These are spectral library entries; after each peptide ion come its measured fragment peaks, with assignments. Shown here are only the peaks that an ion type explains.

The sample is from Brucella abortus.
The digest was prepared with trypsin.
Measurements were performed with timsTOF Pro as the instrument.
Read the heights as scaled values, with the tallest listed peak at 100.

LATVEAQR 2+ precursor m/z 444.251
ion at 229.1194, 3 (int VE) | ion at 303.1807, 3 (y2) | ion at 374.2129, 17 (y3) | ion at 378.7067, 14 (y7-H2O²⁺) | ion at 485.2436, 5 (y4-H2O) | ion at 503.2579, 100 (y4) | ion at 585.2963, 3 (y5-NH3) | ion at 602.3259, 55 (y5)
ion at 685.3580, 11 (y6-H2O) | ion at 703.3734, 92 (y6) | ion at 756.3934, 10 (y7-H2O) | ion at 774.4111, 53 (y7)
Confidence: 99%